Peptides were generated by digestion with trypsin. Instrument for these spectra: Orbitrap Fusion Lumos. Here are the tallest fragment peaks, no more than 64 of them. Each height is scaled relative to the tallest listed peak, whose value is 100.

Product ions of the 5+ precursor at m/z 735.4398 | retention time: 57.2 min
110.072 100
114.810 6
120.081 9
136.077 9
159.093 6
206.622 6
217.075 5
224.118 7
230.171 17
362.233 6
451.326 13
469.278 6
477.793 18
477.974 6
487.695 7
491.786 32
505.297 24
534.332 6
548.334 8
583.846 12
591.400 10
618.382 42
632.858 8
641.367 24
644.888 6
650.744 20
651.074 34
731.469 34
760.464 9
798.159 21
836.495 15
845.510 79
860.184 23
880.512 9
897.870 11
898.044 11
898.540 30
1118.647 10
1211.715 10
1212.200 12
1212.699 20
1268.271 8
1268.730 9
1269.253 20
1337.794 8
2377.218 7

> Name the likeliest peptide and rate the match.
[+304.2071]-AEIINHLADLLTDQREEILLANK[+304.2071]K[+304.2071]
Reliability: 99%
Alternatives: none

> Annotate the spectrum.
immonium H = 110.072; y1 = 451.326; b6²⁺ = 491.786; b2 = 505.297; b7²⁺ = 548.334; b8²⁺ = 583.846; y5²⁺ = 591.400; b3 = 618.382; b9-NH3²⁺ = 632.858; b9²⁺ = 641.367; y11³⁺ = 650.744; y11³⁺ 13C = 651.074; b4 = 731.469; y14³⁺ = 760.464; y15³⁺ = 798.159; y16³⁺ = 836.495; b5 = 845.510; y17³⁺ = 860.184; y18³⁺ = 897.870; y18-NH3²⁺ = 1337.794

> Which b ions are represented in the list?
b2, b3, b4, b5, b6, b7, b8 and b9.

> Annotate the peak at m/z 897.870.
m/z 897.870: y18³⁺, the last 18 residues (LADLLTDQREEILLANKK), charge 3+.